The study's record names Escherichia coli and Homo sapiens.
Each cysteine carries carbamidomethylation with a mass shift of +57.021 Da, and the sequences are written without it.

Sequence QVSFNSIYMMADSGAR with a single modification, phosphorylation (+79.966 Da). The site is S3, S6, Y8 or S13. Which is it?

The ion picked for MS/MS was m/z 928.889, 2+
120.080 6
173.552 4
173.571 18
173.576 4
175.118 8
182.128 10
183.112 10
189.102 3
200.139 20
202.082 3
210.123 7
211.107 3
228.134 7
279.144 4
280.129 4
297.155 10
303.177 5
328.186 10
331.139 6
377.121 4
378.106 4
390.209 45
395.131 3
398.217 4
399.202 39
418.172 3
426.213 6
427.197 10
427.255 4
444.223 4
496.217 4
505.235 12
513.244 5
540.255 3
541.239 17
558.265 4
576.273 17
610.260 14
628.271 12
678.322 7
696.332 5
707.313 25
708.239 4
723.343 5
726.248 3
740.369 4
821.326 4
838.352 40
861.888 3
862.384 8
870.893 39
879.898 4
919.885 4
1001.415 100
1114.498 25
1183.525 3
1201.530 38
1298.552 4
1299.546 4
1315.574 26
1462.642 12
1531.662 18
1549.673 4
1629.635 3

ion(s): y11 at 1201.530, y12 at 1315.574 and y13 at 1462.642 | fits: S3 | does not fit: S6. Ion evidence (y10 at 1114.498, y11 at 1201.530 and y12 at 1315.574) fits S3, not Y8. y4 at 390.209, y8 at 838.352 and y9 at 1001.415 can be explained by S3 but not by S13. The modification lies on S3, hence QVS[Phospho]FNSIYMMADSGAR.

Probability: 99%
Fragment assignments: y9 at 1001.415 | y4 at 390.209 | y8 at 838.352 | y11 at 1201.530 | y12 at 1315.574 | y7 at 707.313 | y10 at 1114.498 | a2 at 200.139 | y14-H3PO4 at 1531.662 | y6 at 576.273 | y5 at 505.235 | y13 at 1462.642 | b3-H3PO4 at 297.155 | y1 at 175.118 | b2 at 228.134 | b2-H2O at 210.123 | imm(F) at 120.080 | y3 at 303.177 | y8-NH3 at 821.326 | y12-NH3 isotope at 1299.546 | b3-NH3 at 378.106 | y12-NH3 at 1298.552 | b3-H2O at 377.121 | p-H3PO4++ at 879.898 | p-H2O++ at 919.885 | b5-H3PO4 at 558.265 | b4-H3PO4 at 444.223 | internal NS at 202.082 | y14 at 1629.635 | b2-NH3 at 211.107 | b3 at 395.131 | b6-NH3 at 726.248 | b10-H3PO4 at 1183.525